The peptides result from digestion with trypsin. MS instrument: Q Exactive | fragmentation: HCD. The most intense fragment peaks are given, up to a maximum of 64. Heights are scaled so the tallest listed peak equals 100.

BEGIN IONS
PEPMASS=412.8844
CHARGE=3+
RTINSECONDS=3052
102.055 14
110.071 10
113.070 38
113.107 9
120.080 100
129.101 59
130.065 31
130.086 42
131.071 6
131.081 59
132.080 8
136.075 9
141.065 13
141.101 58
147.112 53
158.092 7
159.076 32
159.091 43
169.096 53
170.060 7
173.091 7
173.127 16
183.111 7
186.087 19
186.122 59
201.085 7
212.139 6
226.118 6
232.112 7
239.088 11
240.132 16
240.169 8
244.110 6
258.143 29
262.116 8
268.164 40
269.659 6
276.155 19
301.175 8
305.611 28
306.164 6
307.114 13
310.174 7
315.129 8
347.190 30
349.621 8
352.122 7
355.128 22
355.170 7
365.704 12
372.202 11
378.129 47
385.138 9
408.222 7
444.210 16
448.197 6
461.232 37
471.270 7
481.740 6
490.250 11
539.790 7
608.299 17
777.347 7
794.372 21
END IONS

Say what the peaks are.
147.112 = y(1), 276.155 = y(2), 347.190 = y(3), 461.232 = y(4), 608.299 = y(5), 794.372 = y(6), 490.250 = y(7)²⁺, 159.076 = b(2), 258.143 = b(3), 129.101 = y(1)-H2O, 130.086 = y(1)-NH3, 444.210 = y(4)-NH3, 777.347 = y(6)-NH3, 481.740 = y(7)-NH3²⁺, 141.065 = b(2)-H2O, 240.132 = b(3)-H2O, 306.164 = b(5)-H2O²⁺, 131.081 = a(2), 158.092 = internal NA-CO, 173.091 = internal AE-CO, 186.087 = internal NA, 201.085 = internal AE, 262.116 = internal FN, 315.129 = internal NAE, 372.202 = internal K[Carbamidomethyl]W, 448.197 = internal WFN, 471.270 = internal VK[Carbamidomethyl]W, 102.055 = imm. E, 120.080 = imm. F, 159.091 = imm. W

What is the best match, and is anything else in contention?
  GTVK[Carbamidomethyl]WFNAEK (90%)

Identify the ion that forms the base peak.
The m/z 120.080 peak is imm. F, meaning the immonium ion of phenylalanine.

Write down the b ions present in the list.
b2 and b3.

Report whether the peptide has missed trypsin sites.
No missed cleavages.

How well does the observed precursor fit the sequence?
The computed m/z is 412.8839; the error is therefore +1.2 ppm.